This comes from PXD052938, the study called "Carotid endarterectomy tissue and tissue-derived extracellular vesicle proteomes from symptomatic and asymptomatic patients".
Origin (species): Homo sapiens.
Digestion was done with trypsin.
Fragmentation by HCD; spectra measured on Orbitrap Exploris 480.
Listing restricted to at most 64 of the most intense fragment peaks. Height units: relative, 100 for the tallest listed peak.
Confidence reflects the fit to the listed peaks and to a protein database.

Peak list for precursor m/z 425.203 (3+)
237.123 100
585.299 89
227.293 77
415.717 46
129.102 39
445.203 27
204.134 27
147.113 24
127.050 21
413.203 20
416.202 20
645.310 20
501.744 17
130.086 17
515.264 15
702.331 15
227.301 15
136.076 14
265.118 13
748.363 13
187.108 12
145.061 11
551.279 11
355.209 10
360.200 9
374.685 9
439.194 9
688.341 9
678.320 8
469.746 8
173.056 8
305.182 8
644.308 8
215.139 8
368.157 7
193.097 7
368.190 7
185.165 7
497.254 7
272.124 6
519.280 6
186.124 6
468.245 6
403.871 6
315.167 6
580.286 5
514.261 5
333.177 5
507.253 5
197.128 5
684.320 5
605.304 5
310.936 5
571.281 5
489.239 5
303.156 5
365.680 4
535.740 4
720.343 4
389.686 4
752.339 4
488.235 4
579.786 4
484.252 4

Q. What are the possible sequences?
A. GDVLHM(ox)HYTGK
Assignment confidence: near certain, 99%

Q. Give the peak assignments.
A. 147.113 -> y1 | 204.134 -> y2 | 305.182 -> y3 | 468.245 -> y4 | 605.304 -> y5 | 303.156 -> y5^2 | 752.339 -> y6 | 445.203 -> y7^2 | 501.744 -> y8^2 | 551.279 -> y9^2 | 173.056 -> b2 | 272.124 -> b3 | 535.740 -> b9^2 | 129.102 -> y1-18 | 130.086 -> y1-17 | 186.124 -> y2-18 | 187.108 -> y2-17 | 688.341 -> y6-64 | 368.157 -> y6-17^2 | 413.203 -> y7-64^2 | 469.746 -> y8-64^2 | 519.280 -> y9-64^2 | 145.061 -> a2 | 403.871 -> parent-64^3 | 497.254 -> int(VLHM(ox)) | 136.076 -> Y immonium

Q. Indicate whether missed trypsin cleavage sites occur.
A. Missed cleavages: none.

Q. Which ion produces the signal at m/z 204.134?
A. m/z 204.134 corresponds to y2, i.e. the last 2 residues (GK), charge 1+.